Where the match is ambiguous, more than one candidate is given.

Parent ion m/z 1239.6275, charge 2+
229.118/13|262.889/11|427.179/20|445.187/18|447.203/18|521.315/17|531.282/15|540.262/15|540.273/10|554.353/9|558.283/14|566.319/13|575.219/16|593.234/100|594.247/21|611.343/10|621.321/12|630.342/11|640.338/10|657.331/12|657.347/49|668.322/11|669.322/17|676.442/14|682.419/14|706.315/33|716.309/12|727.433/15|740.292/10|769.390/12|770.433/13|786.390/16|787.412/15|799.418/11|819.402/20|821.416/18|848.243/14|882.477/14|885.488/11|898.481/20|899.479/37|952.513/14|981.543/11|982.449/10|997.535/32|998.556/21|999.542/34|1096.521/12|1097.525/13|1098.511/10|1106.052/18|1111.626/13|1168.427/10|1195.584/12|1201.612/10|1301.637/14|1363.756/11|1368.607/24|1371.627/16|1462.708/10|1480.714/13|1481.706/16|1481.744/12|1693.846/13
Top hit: SEVELVQ(deam)LVIDGVNYLIDC(pam)ER
Confidence: good
Modified residues: deamidation on Q7 and propionamide on C19 | Elemental formula: C108H176N26O38S | Mass error: +1.8 ppm | Backbone bonds with an ion: 13 of 20 | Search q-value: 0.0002 | Source protein: Creatine kinase U-type, mitochondrial (CKMT1A, P12532) | Protein's organism: Homo sapiens | Residues the ladder does not order: S1-E4, D11-G12, D18-R21
Peak assignments: y_4 at 593.234, b_6 at 657.347, b_8 at 899.479, y_5 at 706.315, b_9 at 998.556, b_4-H2O at 427.179, y_6 at 819.402, b_4 at 445.187, y_12 iso1 at 1481.706, y_4-H2O at 575.219, b_7 at 786.390, b_5-H2O at 540.262, b_5 at 558.283, b_10 at 1111.626, y_12 at 1480.714, y_8 iso1 at 1097.525, y_9 at 1195.584, y_8 at 1096.521, y_7 at 982.449, y_12-H2O at 1462.708

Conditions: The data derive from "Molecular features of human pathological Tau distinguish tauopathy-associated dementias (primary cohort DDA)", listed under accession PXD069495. The sample was prepared from Homo sapiens. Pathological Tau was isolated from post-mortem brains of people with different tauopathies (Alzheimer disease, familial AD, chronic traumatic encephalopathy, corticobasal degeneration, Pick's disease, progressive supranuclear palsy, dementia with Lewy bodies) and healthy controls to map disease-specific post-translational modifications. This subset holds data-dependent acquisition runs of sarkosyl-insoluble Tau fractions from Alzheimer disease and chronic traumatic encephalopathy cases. Recorded for this sample: material: cerebral cortex; clinical group: Alzheimer disease; extract: sarkosyl-insoluble fraction. Protease for the digest: trypsin. Mass spectrometer used: timsTOF Pro.